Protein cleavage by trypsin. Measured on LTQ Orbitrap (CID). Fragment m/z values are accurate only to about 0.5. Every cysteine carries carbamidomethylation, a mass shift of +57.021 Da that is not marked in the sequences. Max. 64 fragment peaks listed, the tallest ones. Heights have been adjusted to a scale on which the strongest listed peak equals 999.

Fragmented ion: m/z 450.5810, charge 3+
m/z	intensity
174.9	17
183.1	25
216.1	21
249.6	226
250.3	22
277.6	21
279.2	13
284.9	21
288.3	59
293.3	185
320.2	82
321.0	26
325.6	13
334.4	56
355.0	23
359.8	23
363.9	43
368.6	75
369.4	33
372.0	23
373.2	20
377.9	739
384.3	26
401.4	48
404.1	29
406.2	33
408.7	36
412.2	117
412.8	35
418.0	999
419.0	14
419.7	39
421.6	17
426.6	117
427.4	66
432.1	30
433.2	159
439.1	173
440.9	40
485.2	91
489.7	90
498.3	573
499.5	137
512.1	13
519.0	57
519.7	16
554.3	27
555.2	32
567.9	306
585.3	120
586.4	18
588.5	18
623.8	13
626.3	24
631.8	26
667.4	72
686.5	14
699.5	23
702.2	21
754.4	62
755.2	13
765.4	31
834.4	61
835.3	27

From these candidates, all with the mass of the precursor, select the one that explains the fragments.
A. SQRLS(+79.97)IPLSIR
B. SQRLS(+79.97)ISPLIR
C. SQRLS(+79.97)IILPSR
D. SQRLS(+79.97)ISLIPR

Answer: B, SQRLS(+79.97)ISPLIR. For the b and y ions, the match counts are 14 for A, 17 for B, 12 for C and 15 for D.

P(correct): 99%
Explained peaks: 216.1 [b2], 249.6 [y4^2], 277.6 [b5-H3PO4^2], 288.3 [y2], 293.3 [y5^2], 334.4 [b6-H3PO4^2], 377.9 [b7-H3PO4^2], 401.4 [y3], 418.0 [p-H3PO4^3], 426.6 [b7^2 or b8-H3PO4^2], 433.2 [y7^2], 440.9 [y8-H3PO4^2], 485.2 [b4], 489.7 [y8^2], 498.3 [y4], 499.5 [y4 isotope], 519.0 [y9-H3PO4^2], 554.3 [b5-H3PO4], 567.9 [y9^2], 585.3 [y5], 586.4 [y5 isotope], 631.8 [y10^2], 667.4 [b6-H3PO4], 754.4 [b7-H3PO4], 755.2 [b7-H3PO4 isotope], 765.4 [b6], 834.4 [b7-H2O], 835.3 [b7-H2O isotope]